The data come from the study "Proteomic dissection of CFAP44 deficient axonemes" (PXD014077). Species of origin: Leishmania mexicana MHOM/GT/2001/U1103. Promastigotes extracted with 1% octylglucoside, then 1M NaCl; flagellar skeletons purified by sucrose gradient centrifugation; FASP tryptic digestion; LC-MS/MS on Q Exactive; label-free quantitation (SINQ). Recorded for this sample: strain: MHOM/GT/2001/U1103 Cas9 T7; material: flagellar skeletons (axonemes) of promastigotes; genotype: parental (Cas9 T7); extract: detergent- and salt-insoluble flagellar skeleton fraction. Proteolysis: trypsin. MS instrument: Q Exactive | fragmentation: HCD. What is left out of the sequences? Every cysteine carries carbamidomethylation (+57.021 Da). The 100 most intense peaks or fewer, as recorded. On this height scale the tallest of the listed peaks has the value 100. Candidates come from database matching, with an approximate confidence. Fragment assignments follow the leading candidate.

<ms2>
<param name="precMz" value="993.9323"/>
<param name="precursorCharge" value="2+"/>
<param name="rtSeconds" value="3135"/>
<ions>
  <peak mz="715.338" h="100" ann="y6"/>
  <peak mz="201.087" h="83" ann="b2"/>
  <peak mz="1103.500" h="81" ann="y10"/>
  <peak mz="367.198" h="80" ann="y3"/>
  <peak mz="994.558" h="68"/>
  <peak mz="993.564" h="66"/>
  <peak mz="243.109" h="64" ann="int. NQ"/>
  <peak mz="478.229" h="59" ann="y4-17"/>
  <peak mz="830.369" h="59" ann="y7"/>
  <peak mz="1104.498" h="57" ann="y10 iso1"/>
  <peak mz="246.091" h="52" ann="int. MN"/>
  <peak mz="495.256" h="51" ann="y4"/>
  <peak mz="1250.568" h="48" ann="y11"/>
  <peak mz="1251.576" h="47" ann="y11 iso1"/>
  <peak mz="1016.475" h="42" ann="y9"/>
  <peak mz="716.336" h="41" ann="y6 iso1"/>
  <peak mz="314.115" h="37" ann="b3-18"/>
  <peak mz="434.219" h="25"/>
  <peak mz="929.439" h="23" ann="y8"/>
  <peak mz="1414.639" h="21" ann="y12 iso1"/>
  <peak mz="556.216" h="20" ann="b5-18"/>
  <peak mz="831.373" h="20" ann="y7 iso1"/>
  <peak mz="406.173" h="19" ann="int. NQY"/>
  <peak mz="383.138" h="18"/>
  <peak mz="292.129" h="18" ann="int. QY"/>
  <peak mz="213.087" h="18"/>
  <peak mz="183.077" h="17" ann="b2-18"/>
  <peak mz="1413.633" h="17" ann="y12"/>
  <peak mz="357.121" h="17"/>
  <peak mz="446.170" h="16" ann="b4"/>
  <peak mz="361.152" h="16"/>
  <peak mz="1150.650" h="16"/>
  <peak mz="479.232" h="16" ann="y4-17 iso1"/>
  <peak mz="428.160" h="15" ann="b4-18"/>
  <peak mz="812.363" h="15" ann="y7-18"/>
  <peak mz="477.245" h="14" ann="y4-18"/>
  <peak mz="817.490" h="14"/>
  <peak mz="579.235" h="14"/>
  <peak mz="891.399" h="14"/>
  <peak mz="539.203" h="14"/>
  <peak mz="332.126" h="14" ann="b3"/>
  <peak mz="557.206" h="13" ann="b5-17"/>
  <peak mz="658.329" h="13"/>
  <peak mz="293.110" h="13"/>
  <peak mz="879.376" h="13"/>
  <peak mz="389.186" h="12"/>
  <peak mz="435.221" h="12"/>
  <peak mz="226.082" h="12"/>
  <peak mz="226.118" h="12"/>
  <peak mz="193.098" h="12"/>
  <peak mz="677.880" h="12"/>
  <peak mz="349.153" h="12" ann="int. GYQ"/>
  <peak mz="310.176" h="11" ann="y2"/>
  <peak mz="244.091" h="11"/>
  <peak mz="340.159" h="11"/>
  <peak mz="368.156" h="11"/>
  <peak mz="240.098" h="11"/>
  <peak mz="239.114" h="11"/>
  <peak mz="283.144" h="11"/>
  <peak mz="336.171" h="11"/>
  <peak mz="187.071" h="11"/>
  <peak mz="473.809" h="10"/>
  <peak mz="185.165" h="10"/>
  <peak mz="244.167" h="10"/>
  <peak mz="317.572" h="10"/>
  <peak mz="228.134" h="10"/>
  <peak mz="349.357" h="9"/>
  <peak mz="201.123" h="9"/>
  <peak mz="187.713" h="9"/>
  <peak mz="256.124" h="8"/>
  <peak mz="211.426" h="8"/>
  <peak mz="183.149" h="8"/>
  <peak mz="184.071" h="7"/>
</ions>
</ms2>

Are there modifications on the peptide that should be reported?
No modification to report.

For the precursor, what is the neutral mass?
Taking the proton mass 1.00728 off the m/z and then multiplying by 2 gives 1985.850 Da.

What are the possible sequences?
1. EAMNQYFSSVDGYQGYK: confident, 99%

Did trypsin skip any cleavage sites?
None were missed.

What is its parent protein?
Uncharacterized protein (LMXM_31_3430, E9B3C6), residues 137 to 153.

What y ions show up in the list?
y2, y3, y4, y6, y7, y8, y9, y10, y11 and y12.

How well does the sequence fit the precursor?
Theoretical m/z = 993.9305, thus error = +1.8 ppm.